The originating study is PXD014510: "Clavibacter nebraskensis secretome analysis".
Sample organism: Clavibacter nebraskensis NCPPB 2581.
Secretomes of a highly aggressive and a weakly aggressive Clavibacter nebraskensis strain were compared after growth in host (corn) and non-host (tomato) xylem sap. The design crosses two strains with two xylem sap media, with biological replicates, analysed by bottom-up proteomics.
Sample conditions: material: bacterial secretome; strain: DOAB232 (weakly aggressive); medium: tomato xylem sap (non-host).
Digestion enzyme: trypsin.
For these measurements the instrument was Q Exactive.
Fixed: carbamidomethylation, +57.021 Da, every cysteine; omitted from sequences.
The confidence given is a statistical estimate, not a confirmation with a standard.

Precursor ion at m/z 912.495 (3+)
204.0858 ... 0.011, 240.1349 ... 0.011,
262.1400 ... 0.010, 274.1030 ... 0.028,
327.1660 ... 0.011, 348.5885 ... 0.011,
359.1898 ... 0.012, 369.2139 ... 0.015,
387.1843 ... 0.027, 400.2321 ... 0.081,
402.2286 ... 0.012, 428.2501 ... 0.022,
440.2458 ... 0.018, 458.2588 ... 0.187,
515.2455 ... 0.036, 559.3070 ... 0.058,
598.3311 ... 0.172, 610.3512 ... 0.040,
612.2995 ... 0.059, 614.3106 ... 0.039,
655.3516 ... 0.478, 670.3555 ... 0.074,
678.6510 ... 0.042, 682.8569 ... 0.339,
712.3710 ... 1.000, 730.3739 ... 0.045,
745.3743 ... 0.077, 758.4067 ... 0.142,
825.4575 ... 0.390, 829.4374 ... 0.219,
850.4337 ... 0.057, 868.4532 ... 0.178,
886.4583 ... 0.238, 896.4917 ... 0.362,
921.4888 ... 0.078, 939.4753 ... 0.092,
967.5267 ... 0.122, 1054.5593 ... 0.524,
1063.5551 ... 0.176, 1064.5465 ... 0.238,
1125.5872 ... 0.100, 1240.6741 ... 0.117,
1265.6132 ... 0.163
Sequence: GTGTGSGVIGVAPAASVLSVSAALGGPTPGAR (0.90)
Mods: none
Calculated mass: 2734.4614 Da
Bonds covered: 12 of 31
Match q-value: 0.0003
From protein: Secreted serine peptidase family S8 (CMN_02235, A0AAI8ZJP7)
Observed mass: 2734.463 Da
Residues whose order the peaks leave open: G1-I9, G10-V11, A12-P13, A15-L18, S19-S21, P27-T28, P29-R32
Assignments: 712.3710 (y8) | 1054.5593 (b13) | 655.3516 (y7) | 825.4575 (y9) | 896.4917 (y10) | 886.4583 (b11) | 868.4532 (b11-H2O) | 598.3311 (y6) | 967.5267 (y11) | 1240.6741 (y14) | 1125.5872 (b14) | 939.4753 (b12-H2O) | 400.2321 (y4) | 730.3739 (b9) | 440.2458 (y10-NH3++) | 240.1349 (APA internal) | 327.1660 (PAAS internal)
Probable second peptide in the scan: SADIQVMAGDSPLAAATAAYAAQTPVDK (3+), giving 262.1400 (y2) | 274.1030 (b3) | 387.1843 (b4) | 458.2588 (y4) | 515.2455 (b5) | 559.3070 (y5) | 614.3106 (b6) | 758.4067 (y7) | 829.4374 (y8)